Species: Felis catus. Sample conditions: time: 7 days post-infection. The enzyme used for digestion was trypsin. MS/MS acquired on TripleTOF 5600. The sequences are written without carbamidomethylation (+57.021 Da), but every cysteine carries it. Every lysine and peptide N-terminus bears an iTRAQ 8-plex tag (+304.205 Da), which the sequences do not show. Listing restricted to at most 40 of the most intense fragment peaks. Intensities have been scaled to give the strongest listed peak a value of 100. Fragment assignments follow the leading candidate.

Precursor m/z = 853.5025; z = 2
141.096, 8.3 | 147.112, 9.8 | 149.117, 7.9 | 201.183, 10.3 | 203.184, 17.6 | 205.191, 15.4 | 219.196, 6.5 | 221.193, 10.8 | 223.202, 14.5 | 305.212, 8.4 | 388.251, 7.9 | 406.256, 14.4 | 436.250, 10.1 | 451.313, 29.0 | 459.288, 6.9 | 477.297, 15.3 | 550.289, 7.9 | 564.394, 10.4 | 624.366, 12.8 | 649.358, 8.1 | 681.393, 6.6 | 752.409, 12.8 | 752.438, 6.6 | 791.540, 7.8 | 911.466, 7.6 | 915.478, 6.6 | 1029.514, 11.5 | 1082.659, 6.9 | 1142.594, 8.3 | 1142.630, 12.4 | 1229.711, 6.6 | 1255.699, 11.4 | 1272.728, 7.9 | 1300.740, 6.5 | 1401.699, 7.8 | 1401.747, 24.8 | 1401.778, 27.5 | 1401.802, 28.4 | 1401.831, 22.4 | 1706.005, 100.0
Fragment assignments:
prec	1706.005
y1	451.313
b2	477.297
b1	406.256
b3	624.366
b9	1142.630
b8	1029.514
b10	1255.699
y2	564.394
whole tag	305.212
y5	791.540
b2-H2O	459.288
y8	1082.659
y9	1229.711
b4	681.393
b5	752.438
b6	915.478
y10	1300.740
Possible peptides:
1) TAFGAYGGLLK (confidence 0.99)
Modifications: only the fixed ones
Intensity explained: 50%
Bond coverage: 9 of 10
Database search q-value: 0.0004
Protein's organism: Felis catus